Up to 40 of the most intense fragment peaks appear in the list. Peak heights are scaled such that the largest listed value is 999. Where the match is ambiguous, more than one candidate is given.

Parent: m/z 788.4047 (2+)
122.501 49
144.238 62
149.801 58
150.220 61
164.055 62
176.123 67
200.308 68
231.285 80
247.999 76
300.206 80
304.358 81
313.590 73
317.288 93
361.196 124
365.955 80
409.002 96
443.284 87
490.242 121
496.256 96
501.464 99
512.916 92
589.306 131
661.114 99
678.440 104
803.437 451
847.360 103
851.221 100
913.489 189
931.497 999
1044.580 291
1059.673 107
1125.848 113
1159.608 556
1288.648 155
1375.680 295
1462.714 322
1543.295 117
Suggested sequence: ISSEDIQTLVEWR
Assignment confidence: very high
Bonds covered: 10 of 12 | Source protein: Orotate phosphoribosyltransferase (pyrE, P65916) | Observed mass: 1574.795 Da
Annotated peaks:
- y2 +WR, 361.20
- y3 +E, 490.24
- y4 +V, 589.31
- y6 +TL, 803.44
- y7 +Q, 931.50
- y8 +I, 1044.58
- y9 +D, 1159.61
- y10 +E, 1288.65
- y11 +S, 1375.68
- y12 +S, 1462.71
- y7-H2O, 913.49

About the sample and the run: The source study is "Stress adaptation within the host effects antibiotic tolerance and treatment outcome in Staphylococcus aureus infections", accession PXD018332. The sample under study is from Staphylococcus aureus. Sample details: extract: insoluble protein fraction, trypsin digest. Protease used: trypsin. What were the spectra measured on? Q Exactive.